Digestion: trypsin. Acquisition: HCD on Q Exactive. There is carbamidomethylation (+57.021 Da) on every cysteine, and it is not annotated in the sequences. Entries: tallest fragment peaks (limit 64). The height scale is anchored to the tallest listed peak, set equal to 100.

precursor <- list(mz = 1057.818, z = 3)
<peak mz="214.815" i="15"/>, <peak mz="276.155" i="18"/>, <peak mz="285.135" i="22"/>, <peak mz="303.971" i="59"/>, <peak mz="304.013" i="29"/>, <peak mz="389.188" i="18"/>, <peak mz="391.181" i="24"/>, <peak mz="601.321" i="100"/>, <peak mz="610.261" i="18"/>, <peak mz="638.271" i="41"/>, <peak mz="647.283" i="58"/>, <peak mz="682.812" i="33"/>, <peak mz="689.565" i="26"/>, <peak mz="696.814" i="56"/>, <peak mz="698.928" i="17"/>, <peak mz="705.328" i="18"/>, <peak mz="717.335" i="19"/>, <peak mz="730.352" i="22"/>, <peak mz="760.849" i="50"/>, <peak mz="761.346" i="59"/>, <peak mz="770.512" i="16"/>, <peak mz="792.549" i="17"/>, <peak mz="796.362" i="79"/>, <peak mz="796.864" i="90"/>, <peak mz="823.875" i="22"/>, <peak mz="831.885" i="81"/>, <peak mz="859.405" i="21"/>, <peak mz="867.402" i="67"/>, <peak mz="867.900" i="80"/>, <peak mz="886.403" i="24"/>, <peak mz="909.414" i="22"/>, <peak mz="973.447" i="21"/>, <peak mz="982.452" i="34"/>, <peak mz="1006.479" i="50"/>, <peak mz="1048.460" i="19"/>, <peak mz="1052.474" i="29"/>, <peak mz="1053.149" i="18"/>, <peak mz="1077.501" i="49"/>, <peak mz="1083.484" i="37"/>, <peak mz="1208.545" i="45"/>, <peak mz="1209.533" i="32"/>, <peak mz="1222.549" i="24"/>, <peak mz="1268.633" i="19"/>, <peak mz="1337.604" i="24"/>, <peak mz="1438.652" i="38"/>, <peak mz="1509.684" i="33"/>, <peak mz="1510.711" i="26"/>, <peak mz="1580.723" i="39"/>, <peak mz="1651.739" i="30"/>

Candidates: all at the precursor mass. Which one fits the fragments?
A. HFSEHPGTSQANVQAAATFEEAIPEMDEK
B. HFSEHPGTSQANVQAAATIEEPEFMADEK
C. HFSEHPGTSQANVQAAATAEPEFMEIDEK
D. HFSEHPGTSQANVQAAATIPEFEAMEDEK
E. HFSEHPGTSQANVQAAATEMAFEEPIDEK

The answer is E. b and y ions matched in the spectrum: 15 for A, 15 for B, 15 for C, 15 for D and 23 for E.

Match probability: 99%
Assignments: 601.321 -> y_5, 796.864 -> b_15^2 iso1, 831.885 -> b_16^2, 867.900 -> b_17^2 iso1, 796.362 -> b_15^2, 867.402 -> b_17^2, 761.346 -> b_14^2 iso1, 647.283 -> b_12^2, 696.814 -> b_13^2, 760.849 -> b_14^2, 1006.479 -> y_8, 1077.501 -> y_9, 1208.545 -> y_10, 638.271 -> b_5, 1580.723 -> y_14, 1438.652 -> y_12, 1083.484 -> b_21^2, 982.452 -> b_19^2, 1509.684 -> y_13, 1651.739 -> y_15, 1337.604 -> y_11, 391.181 -> y_3, 285.135 -> b_2, 909.414 -> b_18-NH3^2, 730.352 -> y_6, 859.405 -> y_7, 973.447 -> b_19-H2O^2, 276.155 -> y_2